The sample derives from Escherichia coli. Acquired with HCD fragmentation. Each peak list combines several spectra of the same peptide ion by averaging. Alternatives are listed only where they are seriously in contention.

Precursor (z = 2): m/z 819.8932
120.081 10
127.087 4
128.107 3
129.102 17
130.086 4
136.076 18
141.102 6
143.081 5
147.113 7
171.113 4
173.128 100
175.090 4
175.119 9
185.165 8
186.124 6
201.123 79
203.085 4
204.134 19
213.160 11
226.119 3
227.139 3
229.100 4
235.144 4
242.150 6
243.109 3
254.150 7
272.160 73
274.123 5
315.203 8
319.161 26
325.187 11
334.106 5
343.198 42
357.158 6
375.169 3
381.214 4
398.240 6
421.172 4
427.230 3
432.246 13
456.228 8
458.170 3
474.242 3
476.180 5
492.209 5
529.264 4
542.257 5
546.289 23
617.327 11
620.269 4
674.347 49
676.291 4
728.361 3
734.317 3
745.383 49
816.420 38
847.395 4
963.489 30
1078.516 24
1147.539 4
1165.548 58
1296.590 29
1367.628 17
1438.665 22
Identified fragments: 147.113 y1+, 204.134 y2+, 319.161 y3+, 432.246 y4+, 546.289 y5+, 617.327 y6+, 674.347 y7+, 745.383 y8+, 816.420 y9+, 963.489 y10+, 1078.516 y11+, 1165.548 y12+, 1296.590 y13+, 1367.628 y14+, 1438.665 y15+, 201.123 b2+, 272.160 b3+, 343.198 b4+, 474.242 b5+, 676.291 b7+, 129.102 y1-H2O+, 130.086 y1-NH3+, 186.124 y2-H2O+, 529.264 y5-NH3+, 728.361 y8-NH3+, 1147.539 y12-H2O+, 254.150 b3-H2O+, 325.187 b4-H2O+, 456.228 b5-H2O+, 173.128 a2+, 315.203 a4+, 143.081 internal AA, 171.113 internal VA, 175.090 internal AM-CO, 203.085 internal AM, 242.150 internal VAA, 243.109 internal GAN, 274.123 internal AAM, 334.106 internal MSD, 421.172 internal SDFA, 120.081 Imm-F
Peptide matches:
1. TVAAMSDFAAGANIDGK	0.99
Mods: none
Chemical formula: C69H111N19O25S
Calculated mass: 1637.7719 Da
From protein: Proline--tRNA ligase (proS, P16659)
Taxon: Escherichia coli